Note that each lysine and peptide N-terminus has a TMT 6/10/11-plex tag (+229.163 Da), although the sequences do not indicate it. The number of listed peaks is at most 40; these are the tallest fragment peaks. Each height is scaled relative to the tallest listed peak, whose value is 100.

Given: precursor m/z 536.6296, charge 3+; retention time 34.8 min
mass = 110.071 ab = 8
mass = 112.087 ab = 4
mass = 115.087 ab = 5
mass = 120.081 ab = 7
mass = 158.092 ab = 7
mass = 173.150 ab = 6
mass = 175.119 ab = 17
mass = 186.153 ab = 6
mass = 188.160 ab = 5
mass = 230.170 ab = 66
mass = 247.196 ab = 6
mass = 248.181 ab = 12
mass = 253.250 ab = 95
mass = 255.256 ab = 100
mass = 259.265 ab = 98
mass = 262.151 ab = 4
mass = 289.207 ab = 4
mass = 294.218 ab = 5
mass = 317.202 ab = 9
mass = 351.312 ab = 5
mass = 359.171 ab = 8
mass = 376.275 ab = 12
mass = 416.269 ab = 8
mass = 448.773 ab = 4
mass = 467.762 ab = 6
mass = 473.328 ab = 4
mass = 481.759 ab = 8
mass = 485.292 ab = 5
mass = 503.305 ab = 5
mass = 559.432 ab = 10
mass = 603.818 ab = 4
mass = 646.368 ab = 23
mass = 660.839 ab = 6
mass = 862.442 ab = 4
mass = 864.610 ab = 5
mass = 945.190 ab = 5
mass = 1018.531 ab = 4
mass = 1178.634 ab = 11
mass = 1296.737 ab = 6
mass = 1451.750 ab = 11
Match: SVSSRSEPFNLR
P(correct): 99%
Theoretical neutral mass: 1606.8630 Da | Precursor error: +2.5 ppm | Matched intensity: 29% | Bonds covered: 9 of 11 | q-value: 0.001 | Species: Pisum sativum | Neutral mass: 1606.867 Da | Order taken from the database: S6-E7, P8-F9
Identified fragments: 175.119 y1, 646.368 y5, 862.442 y7, 1018.531 y8, 317.202 b1, 416.269 b2, 503.305 b3, 481.759 b7++, 603.818 b9++, 660.839 b10++, 158.092 y1-NH3, 485.292 b3-H2O, 289.207 a1, 112.087 imm(R-NH3), 120.081 imm(F), 230.170 tag ion

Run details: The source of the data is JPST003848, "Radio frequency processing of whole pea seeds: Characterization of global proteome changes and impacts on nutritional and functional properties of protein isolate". Taxon: Lathyrus oleraceus subsp. oleraceus. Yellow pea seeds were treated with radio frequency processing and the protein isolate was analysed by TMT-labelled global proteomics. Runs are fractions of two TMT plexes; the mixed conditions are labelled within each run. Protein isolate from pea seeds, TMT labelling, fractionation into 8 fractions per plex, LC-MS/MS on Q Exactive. Sample details: material: seed protein isolate. The peptides come from proteins digested with trypsin. Mass spectrometer used: Q Exactive.